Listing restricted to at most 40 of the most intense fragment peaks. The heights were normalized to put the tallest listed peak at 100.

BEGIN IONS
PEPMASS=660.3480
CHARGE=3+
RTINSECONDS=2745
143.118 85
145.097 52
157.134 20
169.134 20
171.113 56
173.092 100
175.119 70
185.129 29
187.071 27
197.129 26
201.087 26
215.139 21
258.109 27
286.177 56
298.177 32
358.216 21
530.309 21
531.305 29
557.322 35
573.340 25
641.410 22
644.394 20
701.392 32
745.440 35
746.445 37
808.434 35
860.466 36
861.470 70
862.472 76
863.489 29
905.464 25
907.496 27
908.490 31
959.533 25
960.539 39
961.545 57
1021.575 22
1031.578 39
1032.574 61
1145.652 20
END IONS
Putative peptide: VADSGLHIDIAGEGASTLPR [0.60]
Annotation: 143.118 (a2) | 171.113 (b2) | 175.119 (y1) | 573.340 (y5) | 701.392 (y7)

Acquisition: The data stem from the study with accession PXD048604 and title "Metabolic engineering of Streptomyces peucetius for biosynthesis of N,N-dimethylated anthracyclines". The sample under study is from Streptomyces peucetius subsp. caesius. Protein digestion was performed with trypsin. MS2 spectra: HCD, acquired on Q Exactive HF.